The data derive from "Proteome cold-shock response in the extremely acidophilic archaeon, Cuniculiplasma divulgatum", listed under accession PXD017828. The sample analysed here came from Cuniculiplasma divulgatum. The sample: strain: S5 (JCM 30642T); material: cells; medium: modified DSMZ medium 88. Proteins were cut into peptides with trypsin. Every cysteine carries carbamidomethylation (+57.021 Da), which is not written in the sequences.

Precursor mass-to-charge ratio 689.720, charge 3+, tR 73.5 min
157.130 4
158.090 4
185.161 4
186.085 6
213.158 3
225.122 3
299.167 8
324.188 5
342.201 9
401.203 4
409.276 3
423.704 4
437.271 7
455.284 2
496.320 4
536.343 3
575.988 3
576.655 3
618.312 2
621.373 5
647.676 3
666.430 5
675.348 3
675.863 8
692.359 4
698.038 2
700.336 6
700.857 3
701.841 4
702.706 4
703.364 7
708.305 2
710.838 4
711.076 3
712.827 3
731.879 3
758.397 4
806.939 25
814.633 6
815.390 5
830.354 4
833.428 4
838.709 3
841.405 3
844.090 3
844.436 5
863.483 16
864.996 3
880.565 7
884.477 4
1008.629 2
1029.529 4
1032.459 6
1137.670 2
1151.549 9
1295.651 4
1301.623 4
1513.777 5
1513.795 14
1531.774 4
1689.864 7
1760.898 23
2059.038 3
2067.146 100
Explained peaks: [(496.320, "y4"), (666.430, "y6"), (880.565, "y8"), (1008.629, "y9"), (1137.670, "y10"), (1513.795, "y13"), (806.939, "y14++"), (863.483, "y15++"), (575.988, "y15+++"), (342.201, "b3"), (455.284, "b4"), (225.122, "b2-H2O"), (324.188, "b3-H2O"), (437.271, "b4-H2O"), (536.343, "b5-H2O"), (2067.146, "parent")]
Best candidate: ELVIVDFNEQLTGLHVIK
Conf.: fairly high
Modified residues: none
Chemical formula: C95H155N23O28
Share of listed intensity explained: 49%
Bonds covered: 8 of 17
Taxon: Cuniculiplasma divulgatum